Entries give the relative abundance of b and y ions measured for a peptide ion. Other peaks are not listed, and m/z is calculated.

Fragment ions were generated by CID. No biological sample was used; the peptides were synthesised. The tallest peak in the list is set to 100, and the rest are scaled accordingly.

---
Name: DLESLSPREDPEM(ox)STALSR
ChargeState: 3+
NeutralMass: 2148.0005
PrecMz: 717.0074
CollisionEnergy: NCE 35
x: [229.118, 262.151, 358.161, 375.235, 391.197, 445.193, 446.272, 449.735, 455.719, 504.245, 514.256, 547.320, 558.277, 561.758, 571.770, 620.296, 626.280, 634.352, 645.309, 684.818, 704.330, 742.362, 752.857, 758.335, 781.387, 796.373, 801.851, 852.915, 887.894, 896.431, 898.463, 910.430, 944.436, 960.952, 987.952, 1007.483, 1027.505, 1122.510, 1142.532, 1239.585, 1251.552, 1368.628]
h: [4, 1, 5, 1, 1, 3, 3, 1, 1, 9, 1, 1, 8, 1, 1, 1, 1, 4, 8, 2, 1, 1, 42, 3, 2, 100, 1, 19, 6, 49, 1, 1, 2, 36, 1, 3, 1, 1, 3, 1, 1, 1]
ion: ["b(2)", "y(2)", "b(3)", "y(3)", "y(7)^2", "b(4)", "y(4)", "b(8)^2", "y(8)^2", "y(9)^2", "b(9)^2", "y(5)", "b(5)", "y(10)^2", "b(10)^2", "b(11)^2", "y(11)^2", "y(6)", "b(6)", "b(12)^2", "y(12)^2", "b(7)", "y(13)^2", "b(13)^2", "y(7)", "y(14)^2", "b(14)^2", "y(15)^2", "b(16)^2", "y(16)^2", "b(8)", "y(8)", "b(17)^2", "y(17)^2", "b(18)^2", "y(9)", "b(9)", "y(10)", "b(10)", "b(11)", "y(11)", "b(12)"]

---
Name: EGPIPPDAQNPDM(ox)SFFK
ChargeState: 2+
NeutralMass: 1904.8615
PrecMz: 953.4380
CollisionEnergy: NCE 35
x: [284.124, 294.181, 397.208, 441.250, 494.261, 501.223, 528.282, 565.253, 591.314, 658.285, 675.317, 706.341, 755.338, 777.378, 790.344, 860.406, 887.397, 888.917, 905.436, 1001.440, 1019.479, 1116.532, 1129.498, 1200.535, 1231.559, 1315.562, 1378.594, 1412.615, 1465.626, 1509.668, 1612.695, 1622.752, 1759.763]
h: [1, 1, 1, 1, 1, 1, 1, 1, 1, 1, 2, 1, 100, 1, 1, 3, 4, 2, 1, 2, 1, 1, 2, 3, 1, 1, 1, 2, 1, 17, 1, 1, 1]
ion: ["b(3)", "y(2)", "b(4)", "y(3)", "b(5)", "y(8)^2", "y(4)", "y(9)^2", "b(6)", "y(11)^2", "y(5)", "b(7)", "y(13)^2", "b(8)", "y(6)", "y(15)^2", "y(7)", "y(16)^2", "b(9)", "y(8)", "b(10)", "b(11)", "y(9)", "y(10)", "b(12)", "y(11)", "b(13)", "y(12)", "b(14)", "y(13)", "b(15)", "y(14)", "b(16)"]

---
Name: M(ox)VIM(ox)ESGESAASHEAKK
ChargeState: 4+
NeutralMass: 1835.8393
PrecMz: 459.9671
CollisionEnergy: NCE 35
x: [138.108, 147.113, 159.101, 173.626, 238.147, 247.111, 275.208, 281.156, 306.677, 310.166, 346.245, 350.193, 353.181, 360.195, 372.188, 385.711, 401.198, 421.230, 444.213, 464.746, 475.287, 493.224, 507.231, 530.919, 557.778, 563.942, 564.252, 601.294, 612.346, 636.273, 665.815, 681.787, 699.378, 723.305, 739.333, 770.416, 780.327, 781.827, 841.453, 909.369, 928.485, 996.401, 1114.549]
h: [1, 4, 5, 1, 1, 15, 2, 1, 3, 24, 6, 12, 47, 27, 35, 31, 41, 57, 100, 43, 6, 4, 33, 36, 8, 11, 11, 49, 4, 48, 37, 2, 4, 24, 1, 5, 11, 6, 1, 4, 1, 1, 1]
ion: ["y(2)^2", "y(1)", "y(4)^3", "y(3)^2", "y(4)^2", "b(2)", "y(2)", "y(8)^3", "y(5)^2", "y(9)^3", "y(3)", "y(6)^2", "y(10)^3", "b(3)", "y(11)^3", "y(7)^2", "y(12)^3", "y(8)^2", "y(13)^3", "y(9)^2", "y(4)", "y(14)^3", "b(4)", "y(15)^3", "y(11)^2", "y(16)^3", "b(16)^3", "y(12)^2", "y(5)", "b(5)", "y(13)^2", "b(13)^2", "y(6)", "b(6)", "y(14)^2", "y(7)", "b(7)", "b(15)^2", "y(8)", "b(8)", "y(9)", "b(9)", "y(11)"]

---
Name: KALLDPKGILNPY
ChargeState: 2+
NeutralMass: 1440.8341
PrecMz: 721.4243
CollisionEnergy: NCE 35
x: [279.134, 313.223, 319.697, 393.177, 402.734, 412.255, 426.307, 451.261, 506.261, 508.774, 525.340, 541.334, 565.316, 582.361, 619.345, 621.858, 630.887, 638.387, 657.377, 676.366, 766.482, 804.461, 823.504, 901.514, 936.588, 1016.541, 1049.672, 1129.625, 1163.715, 1242.709, 1260.767, 1313.746]
h: [61, 4, 1, 9, 1, 1, 10, 1, 2, 1, 3, 73, 2, 11, 1, 3, 26, 1, 1, 3, 6, 2, 1, 100, 13, 13, 29, 8, 93, 8, 1, 9]
ion: ["y(2)", "b(3)", "b(6)^2", "y(3)", "y(7)^2", "b(8)^2", "b(4)", "y(8)^2", "y(4)", "y(9)^2", "b(10)^2", "b(5)", "y(10)^2", "b(11)^2", "y(5)", "y(11)^2", "b(12)^2", "b(6)", "y(12)^2", "y(6)", "b(7)", "y(7)", "b(8)", "y(8)", "b(9)", "y(9)", "b(10)", "y(10)", "b(11)", "y(11)", "b(12)", "y(12)"]

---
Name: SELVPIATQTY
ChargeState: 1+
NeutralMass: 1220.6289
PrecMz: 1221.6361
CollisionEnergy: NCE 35
x: [411.187, 429.234, 512.235, 526.287, 583.272, 639.371, 696.356, 710.408, 793.409, 811.456, 892.477, 939.515, 1005.562, 1040.562, 1134.604]
h: [1, 3, 3, 1, 4, 5, 1, 8, 96, 8, 9, 15, 5, 100, 1]
ion: ["y(3)", "b(4)", "y(4)", "b(5)", "y(5)", "b(6)", "y(6)", "b(7)", "y(7)", "b(8)", "y(8)", "b(9)", "y(9)", "b(10)", "y(10)"]

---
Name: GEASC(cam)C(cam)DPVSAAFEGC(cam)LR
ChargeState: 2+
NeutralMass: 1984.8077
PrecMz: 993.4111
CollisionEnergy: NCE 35
x: [288.203, 345.140, 448.234, 505.171, 505.255, 555.274, 634.298, 661.314, 665.202, 741.329, 780.229, 781.366, 821.345, 852.403, 864.861, 877.281, 900.379, 923.440, 964.900, 976.350, 1010.472, 1063.382, 1109.541, 1134.419, 1205.456, 1206.594, 1321.620, 1352.525, 1481.567, 1481.651, 1538.589, 1641.682, 1698.619, 1728.714, 1811.703]
h: [1, 1, 4, 32, 32, 1, 29, 1, 2, 1, 31, 59, 12, 54, 10, 3, 18, 31, 4, 45, 85, 12, 5, 23, 25, 100, 22, 15, 29, 29, 2, 5, 2, 1, 6]
ion: ["y(2)", "b(4)", "y(3)", "b(5)", "y(4)", "y(10)^2", "y(5)", "y(12)^2", "b(6)", "y(13)^2", "b(7)", "y(6)", "y(14)^2", "y(7)", "y(15)^2", "b(8)", "y(16)^2", "y(8)", "y(17)^2", "b(9)", "y(9)", "b(10)", "y(10)", "b(11)", "b(12)", "y(11)", "y(12)", "b(13)", "b(14)", "y(13)", "b(15)", "y(14)", "b(16)", "y(15)", "b(17)"]

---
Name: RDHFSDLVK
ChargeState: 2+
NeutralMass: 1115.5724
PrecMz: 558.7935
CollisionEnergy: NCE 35
x: [246.181, 272.135, 278.635, 281.166, 322.151, 354.700, 359.265, 379.664, 409.194, 436.206, 474.292, 480.743, 485.741, 561.324, 643.295, 708.393, 758.322, 845.452, 871.406, 960.479, 970.474]
h: [11, 20, 1, 1, 1, 1, 45, 79, 5, 61, 4, 2, 20, 1, 4, 6, 100, 24, 55, 3, 89]
ion: ["y(2)", "b(2)", "b(4)^2", "y(5)^2", "b(5)^2", "y(6)^2", "y(3)", "b(6)^2", "b(3)", "b(7)^2", "y(4)", "y(8)^2", "b(8)^2", "y(5)", "b(5)", "y(6)", "b(6)", "y(7)", "b(7)", "y(8)", "b(8)"]

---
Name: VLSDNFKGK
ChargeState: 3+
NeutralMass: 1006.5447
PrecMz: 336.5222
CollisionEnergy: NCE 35
x: [147.113, 204.134, 213.160, 240.152, 300.192, 354.687, 398.203, 415.219, 431.227, 454.745, 479.298, 529.262, 593.341, 676.330, 708.367, 795.400]
h: [1, 2, 34, 1, 1, 1, 55, 1, 1, 100, 1, 1, 3, 1, 1, 1]
ion: ["y(1)", "y(2)", "b(2)", "y(4)^2", "b(3)", "y(6)^2", "y(7)^2", "b(4)", "b(8)^2", "y(8)^2", "y(4)", "b(5)", "y(5)", "b(6)", "y(6)", "y(7)"]

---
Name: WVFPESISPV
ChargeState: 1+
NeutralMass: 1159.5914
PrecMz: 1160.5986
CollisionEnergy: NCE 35
x: [415.255, 433.223, 502.287, 530.276, 631.330, 659.319, 728.383, 746.351, 859.435, 875.451, 946.467, 974.519, 1043.520]
h: [2, 4, 10, 1, 2, 15, 100, 11, 80, 72, 58, 1, 18]
ion: ["y(4)", "b(3)", "y(5)", "b(4)", "y(6)", "b(5)", "y(7)", "b(6)", "b(7)", "y(8)", "b(8)", "y(9)", "b(9)"]

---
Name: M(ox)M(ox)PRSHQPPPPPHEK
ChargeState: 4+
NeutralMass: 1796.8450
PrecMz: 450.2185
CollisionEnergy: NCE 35
x: [147.113, 203.111, 207.111, 235.462, 255.637, 258.112, 267.813, 274.620, 276.155, 295.078, 300.164, 304.164, 318.136, 333.150, 342.850, 352.690, 365.501, 386.665, 388.537, 392.131, 397.851, 401.216, 413.214, 430.202, 449.743, 450.694, 462.553, 469.581, 499.221, 501.932, 508.240, 510.267, 513.772, 547.747, 548.232, 551.254, 582.301, 596.273, 607.320, 625.817, 635.264, 644.800, 704.373, 752.394, 772.323, 801.425, 898.478, 900.381]
h: [2, 2, 1, 5, 3, 3, 1, 1, 3, 6, 8, 12, 2, 36, 2, 21, 59, 17, 25, 4, 19, 31, 10, 25, 1, 1, 2, 1, 60, 30, 6, 100, 2, 69, 69, 12, 12, 19, 69, 9, 1, 2, 24, 1, 9, 5, 2, 3]
ion: ["y(1)", "y(5)^3", "y(3)^2", "y(6)^3", "y(4)^2", "b(6)^3", "y(7)^3", "b(4)^2", "y(2)", "b(2)", "y(8)^3", "y(5)^2", "b(5)^2", "b(8)^3", "y(9)^3", "y(6)^2", "b(9)^3", "b(6)^2", "y(10)^3", "b(3)", "b(10)^3", "y(7)^2", "y(3)", "b(11)^3", "y(8)^2", "b(7)^2", "b(12)^3", "y(12)^3", "b(8)^2", "y(13)^3", "b(13)^3", "y(4)", "y(9)^2", "b(9)^2", "b(4)", "b(14)^3", "y(10)^2", "b(10)^2", "y(5)", "y(11)^2", "b(5)", "b(11)^2", "y(6)", "y(13)^2", "b(6)", "y(7)", "y(8)", "b(7)"]

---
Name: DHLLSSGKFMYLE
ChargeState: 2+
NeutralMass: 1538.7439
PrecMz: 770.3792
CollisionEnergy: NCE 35
x: [253.093, 261.145, 327.166, 366.177, 424.208, 444.220, 479.261, 487.736, 493.259, 531.252, 555.248, 558.779, 566.293, 640.311, 644.336, 653.325, 696.853, 702.317, 710.347, 712.866, 830.412, 838.442, 887.433, 974.465, 985.510, 1061.497, 1116.551, 1174.581, 1279.614, 1287.665, 1392.698, 1424.724]
h: [13, 6, 1, 30, 5, 1, 21, 1, 1, 1, 3, 2, 9, 31, 1, 4, 100, 3, 3, 9, 2, 6, 11, 14, 4, 34, 17, 21, 21, 12, 2, 1]
ion: ["b(2)", "y(2)", "b(6)^2", "b(3)", "y(3)", "y(7)^2", "b(4)", "y(8)^2", "b(9)^2", "y(9)^2", "y(4)", "b(10)^2", "b(5)", "b(11)^2", "y(11)^2", "b(6)", "b(12)^2", "y(5)", "b(7)", "y(12)^2", "y(6)", "b(8)", "y(7)", "y(8)", "b(9)", "y(9)", "b(10)", "y(10)", "b(11)", "y(11)", "b(12)", "y(12)"]

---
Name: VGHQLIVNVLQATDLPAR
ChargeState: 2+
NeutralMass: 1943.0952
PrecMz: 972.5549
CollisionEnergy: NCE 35
x: [294.156, 343.209, 422.215, 456.293, 535.299, 537.327, 542.311, 571.320, 599.333, 601.356, 636.875, 648.383, 672.367, 687.399, 705.409, 743.405, 747.451, 761.951, 801.454, 849.981, 861.494, 871.463, 885.499, 894.510, 923.021, 960.562, 984.547, 1073.647, 1083.616, 1197.659, 1201.705, 1272.742, 1296.727, 1373.790, 1409.811, 1488.817, 1522.895, 1601.901, 1650.954, 1698.954, 1769.991, 1788.013]
h: [3, 35, 12, 55, 29, 2, 1, 17, 1, 1, 1, 60, 29, 1, 2, 43, 61, 1, 7, 1, 18, 49, 8, 84, 3, 45, 69, 42, 22, 99, 34, 30, 100, 14, 49, 38, 28, 46, 11, 1, 2, 1]
ion: ["b(3)", "y(3)", "b(4)", "y(4)", "b(5)", "b(10)^2", "y(10)^2", "y(5)", "y(11)^2", "b(11)^2", "b(12)^2", "b(6)", "y(6)", "b(13)^2", "y(13)^2", "y(7)", "b(7)", "y(14)^2", "b(15)^2", "b(16)^2", "b(8)", "y(8)", "b(17)^2", "y(16)^2", "y(17)^2", "b(9)", "y(9)", "b(10)", "y(10)", "y(11)", "b(11)", "b(12)", "y(12)", "b(13)", "y(13)", "b(14)", "y(14)", "b(15)", "y(15)", "b(16)", "b(17)", "y(16)"]

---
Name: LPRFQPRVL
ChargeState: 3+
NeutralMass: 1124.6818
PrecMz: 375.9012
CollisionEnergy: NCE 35
x: [132.102, 184.126, 194.139, 211.144, 231.170, 242.666, 257.660, 321.690, 370.216, 380.229, 387.271, 448.267, 458.280, 484.324, 497.801, 506.806, 514.314, 612.383, 642.372, 739.425, 759.451]
h: [1, 1, 1, 47, 1, 2, 1, 10, 1, 1, 1, 1, 6, 14, 4, 100, 1, 1, 1, 1, 1]
ion: ["y(1)", "b(3)^2", "y(3)^2", "b(2)", "y(2)", "y(4)^2", "b(4)^2", "b(5)^2", "b(6)^2", "y(6)^2", "y(3)", "b(7)^2", "y(7)^2", "y(4)", "b(8)^2", "y(8)^2", "b(4)", "y(5)", "b(5)", "b(6)", "y(6)"]

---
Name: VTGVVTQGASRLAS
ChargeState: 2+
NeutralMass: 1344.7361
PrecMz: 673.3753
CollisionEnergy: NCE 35
x: [201.123, 258.145, 290.171, 357.213, 395.214, 446.272, 456.282, 495.272, 528.793, 533.304, 544.807, 557.329, 573.317, 585.336, 604.341, 620.854, 661.363, 685.388, 742.409, 789.421, 813.446, 890.469, 900.479, 989.537, 1056.580, 1088.606, 1145.627, 1169.664, 1240.701]
h: [1, 1, 1, 2, 1, 2, 2, 1, 46, 3, 1, 1, 1, 33, 1, 100, 3, 2, 1, 2, 3, 4, 1, 3, 7, 1, 1, 3, 1]
ion: ["b(2)", "b(3)", "y(3)", "b(4)", "y(8)^2", "y(4)", "b(5)", "y(10)^2", "b(11)^2", "y(5)", "y(11)^2", "b(6)", "y(12)^2", "b(12)^2", "y(6)", "b(13)^2", "y(7)", "b(7)", "b(8)", "y(8)", "b(9)", "y(9)", "b(10)", "y(10)", "b(11)", "y(11)", "y(12)", "b(12)", "b(13)"]